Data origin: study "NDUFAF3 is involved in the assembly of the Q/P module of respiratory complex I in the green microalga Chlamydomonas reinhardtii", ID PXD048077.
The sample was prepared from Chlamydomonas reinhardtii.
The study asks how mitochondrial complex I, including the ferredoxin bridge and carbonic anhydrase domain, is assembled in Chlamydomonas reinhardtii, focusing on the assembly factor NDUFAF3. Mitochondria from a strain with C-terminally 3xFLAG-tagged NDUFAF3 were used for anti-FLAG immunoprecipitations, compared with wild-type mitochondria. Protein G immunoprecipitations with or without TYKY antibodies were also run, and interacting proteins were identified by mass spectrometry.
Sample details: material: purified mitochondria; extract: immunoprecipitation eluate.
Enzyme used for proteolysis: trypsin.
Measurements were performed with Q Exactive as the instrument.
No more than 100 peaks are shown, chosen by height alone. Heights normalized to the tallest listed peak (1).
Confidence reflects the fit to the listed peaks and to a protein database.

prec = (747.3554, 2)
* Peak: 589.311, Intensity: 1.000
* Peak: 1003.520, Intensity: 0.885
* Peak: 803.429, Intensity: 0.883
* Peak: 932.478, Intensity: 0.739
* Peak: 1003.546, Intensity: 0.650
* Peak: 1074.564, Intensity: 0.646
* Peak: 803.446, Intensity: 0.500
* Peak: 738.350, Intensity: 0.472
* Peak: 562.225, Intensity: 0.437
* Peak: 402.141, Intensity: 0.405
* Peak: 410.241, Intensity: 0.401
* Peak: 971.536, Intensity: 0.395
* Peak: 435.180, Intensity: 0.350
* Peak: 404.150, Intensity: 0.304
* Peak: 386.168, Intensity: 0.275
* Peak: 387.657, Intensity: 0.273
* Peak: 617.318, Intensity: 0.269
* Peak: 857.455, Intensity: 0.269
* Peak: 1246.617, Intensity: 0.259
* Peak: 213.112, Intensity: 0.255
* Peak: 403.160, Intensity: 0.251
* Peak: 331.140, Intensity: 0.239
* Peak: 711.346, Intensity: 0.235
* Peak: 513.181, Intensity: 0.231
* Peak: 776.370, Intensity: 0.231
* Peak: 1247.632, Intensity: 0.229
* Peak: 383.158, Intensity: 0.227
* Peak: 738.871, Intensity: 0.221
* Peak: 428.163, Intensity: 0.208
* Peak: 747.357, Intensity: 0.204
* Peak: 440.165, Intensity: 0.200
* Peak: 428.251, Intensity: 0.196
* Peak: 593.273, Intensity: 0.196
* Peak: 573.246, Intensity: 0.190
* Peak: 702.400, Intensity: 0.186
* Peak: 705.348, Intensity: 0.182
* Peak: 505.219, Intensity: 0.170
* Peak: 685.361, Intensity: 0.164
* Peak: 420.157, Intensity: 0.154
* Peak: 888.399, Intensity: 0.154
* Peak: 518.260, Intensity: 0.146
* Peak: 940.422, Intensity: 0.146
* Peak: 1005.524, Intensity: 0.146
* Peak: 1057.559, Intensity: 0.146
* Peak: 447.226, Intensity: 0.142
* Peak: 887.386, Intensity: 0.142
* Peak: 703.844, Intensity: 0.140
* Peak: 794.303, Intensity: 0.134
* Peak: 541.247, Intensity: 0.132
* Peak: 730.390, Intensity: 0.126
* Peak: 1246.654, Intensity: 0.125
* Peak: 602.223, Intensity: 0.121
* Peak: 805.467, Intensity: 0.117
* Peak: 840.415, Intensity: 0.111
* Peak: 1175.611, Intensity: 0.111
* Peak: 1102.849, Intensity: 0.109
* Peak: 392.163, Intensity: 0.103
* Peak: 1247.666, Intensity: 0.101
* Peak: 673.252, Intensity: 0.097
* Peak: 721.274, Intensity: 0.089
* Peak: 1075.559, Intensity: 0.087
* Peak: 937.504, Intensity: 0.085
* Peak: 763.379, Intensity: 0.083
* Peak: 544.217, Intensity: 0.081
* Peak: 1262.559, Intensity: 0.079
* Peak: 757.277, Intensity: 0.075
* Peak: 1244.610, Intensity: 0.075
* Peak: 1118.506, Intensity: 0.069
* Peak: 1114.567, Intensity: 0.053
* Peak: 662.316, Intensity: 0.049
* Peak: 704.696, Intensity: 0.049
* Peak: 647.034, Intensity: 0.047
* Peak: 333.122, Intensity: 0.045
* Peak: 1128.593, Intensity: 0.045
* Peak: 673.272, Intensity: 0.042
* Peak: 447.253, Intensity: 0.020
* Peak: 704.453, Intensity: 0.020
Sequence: SC(cam)ATAAETLAAASGGR
Match confidence: firm, 99%
Modifications: carbamidomethylation on C2
Backbone bonds with an ion: 13 of 15
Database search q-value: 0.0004
From protein: Acyl-coenzyme A oxidase (CHLRE_16g689050v5, A0A2K3CU56)
Taxon: Chlamydomonas reinhardtii
Fragment assignments: y(5) at 447.226, y(6) +A at 518.260, y(7) +A at 589.311, y(8) +L at 702.400, y(9) +T at 803.429, y(10) +E at 932.478, y(11) +A at 1003.520, y(12) +A at 1074.564, y(13) +T at 1175.611, y(14) +A at 1246.654, y(15)^2+ +C(cam) at 703.844, b(4) at 420.157, b(6) +AA at 562.225, b(12) at 1118.506, b(14) +SG at 1262.559, y(8)-NH3 at 685.361, b(4)-H2O at 402.141, b(6)-H2O at 544.217, b(7)-H2O at 673.252, b(9)-H2O at 887.386, a(4) at 392.163, precursor-H2O^2+ at 738.350, precursor^2+ at 747.357, int(C(cam)AT) at 333.122, y(12) iso1 at 1075.559, y(14) iso1 at 1247.666